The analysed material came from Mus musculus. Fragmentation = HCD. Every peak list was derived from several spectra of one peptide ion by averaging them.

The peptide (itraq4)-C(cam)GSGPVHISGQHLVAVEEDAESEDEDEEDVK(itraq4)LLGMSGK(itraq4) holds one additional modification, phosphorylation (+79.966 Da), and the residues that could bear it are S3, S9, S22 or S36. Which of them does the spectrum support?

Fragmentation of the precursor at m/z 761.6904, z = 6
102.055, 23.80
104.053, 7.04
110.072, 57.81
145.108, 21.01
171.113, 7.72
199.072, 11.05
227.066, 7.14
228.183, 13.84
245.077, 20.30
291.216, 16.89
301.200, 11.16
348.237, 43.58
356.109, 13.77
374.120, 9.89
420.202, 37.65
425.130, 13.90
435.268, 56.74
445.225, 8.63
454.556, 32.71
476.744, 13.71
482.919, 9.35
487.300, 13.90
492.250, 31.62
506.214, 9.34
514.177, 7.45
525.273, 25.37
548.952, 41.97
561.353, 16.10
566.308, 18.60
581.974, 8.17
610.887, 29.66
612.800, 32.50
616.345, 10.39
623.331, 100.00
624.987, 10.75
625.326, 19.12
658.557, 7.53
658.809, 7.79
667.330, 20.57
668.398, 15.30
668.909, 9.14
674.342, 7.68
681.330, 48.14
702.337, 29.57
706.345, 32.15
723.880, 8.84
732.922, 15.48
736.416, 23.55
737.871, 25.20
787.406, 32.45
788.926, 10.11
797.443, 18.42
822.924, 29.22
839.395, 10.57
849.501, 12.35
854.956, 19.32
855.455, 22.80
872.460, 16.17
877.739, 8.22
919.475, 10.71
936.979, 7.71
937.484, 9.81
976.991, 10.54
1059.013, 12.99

S22 bears the modification, and the peptide is (itraq4)-C(cam)GSGPVHISGQHLVAVEEDAES(ph)EDEDEEDVK(itraq4)LLGMSGK(itraq4). Localization to S22 is in line with b12+++ at 454.556, b15+++ at 548.952 and b12++ at 681.330; localization to S9 is not. Localization to S22 is in line with y3 at 435.268, y9++ at 610.887 and y5 at 623.331; localization to S36 is not. There is a fit between b7++ at 420.202, b15+++ at 548.952 and b12++ at 681.330 and S22, and none between b7++ at 420.202, b15+++ at 548.952 and b12++ at 681.330 and S3.

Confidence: 99%
What each peak is: y5 (623.331), immonium H (110.072), y3 (435.268), b12++ (681.330), y2 (348.237), b15+++ (548.952), b7++ (420.202), b12+++ (454.556), b11++ (612.800), b14++ (787.406), b19+++ (706.345), b13+++ (492.250), y9++ (610.887), b6 (702.337), b15++ (822.924), b14+++ (525.273), b13++ (737.871), immonium E (102.055), y6 (736.416), y13++ iso1 (855.455), intact tag (145.108), int. ED (245.077), y13++ (854.956), b17+++ iso1 (625.326), y4 (566.308), y12++ (797.443), y1 (291.216), b16++ (872.460), y8++ (561.353), y11++ (732.922), y10++ (668.398), int. DVK(itraq4) (487.300), int. EED-H2O (356.109), b8++ (476.744), b19++ (1059.013), y7 (849.501), b17+++ (624.987), y14++ (919.475), b7 (839.395), y15++ (976.991), int. EDVK(itraq4) (616.345), y12-NH3++ (788.926), int. EED (374.120), b17++ iso1 (937.484), b4 (506.214), y10++ iso1 (668.909), b16+++ (581.974), int. VA (171.113), b17++ (936.979), a6 (674.342), int. ED-H2O (227.066), immonium M (104.053)